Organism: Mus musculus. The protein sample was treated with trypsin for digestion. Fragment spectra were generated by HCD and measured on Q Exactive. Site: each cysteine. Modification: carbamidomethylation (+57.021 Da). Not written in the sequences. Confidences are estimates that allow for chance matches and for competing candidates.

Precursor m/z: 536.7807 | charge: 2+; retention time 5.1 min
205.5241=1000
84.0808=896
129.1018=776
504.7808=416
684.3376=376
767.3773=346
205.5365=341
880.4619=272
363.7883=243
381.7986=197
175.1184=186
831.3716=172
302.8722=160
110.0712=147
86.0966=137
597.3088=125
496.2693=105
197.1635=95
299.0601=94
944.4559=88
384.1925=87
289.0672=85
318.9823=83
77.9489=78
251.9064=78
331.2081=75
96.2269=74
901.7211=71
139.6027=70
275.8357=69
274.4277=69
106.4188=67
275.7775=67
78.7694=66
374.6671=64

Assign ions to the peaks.
84.0808 -> imm(K-NH3); 86.0966 -> imm(L/I); 110.0712 -> imm(H); 175.1184 -> y1; 331.2081 -> y3; 504.7808 -> prec-CH4SO^2; 597.3088 -> y5; 684.3376 -> y6; 767.3773 -> y7-CH4SO; 831.3716 -> y7; 880.4619 -> y8-CH4SO; 944.4559 -> y8

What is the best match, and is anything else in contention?
KLM(ox)SEHGVR [99%]

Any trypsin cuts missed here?
1 in total, after K1.

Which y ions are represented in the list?
y1, y3, y5, y6, y7 and y8.

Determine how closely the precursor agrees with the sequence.
The calculated value is m/z 536.7820, and the resulting error is -2.5 ppm.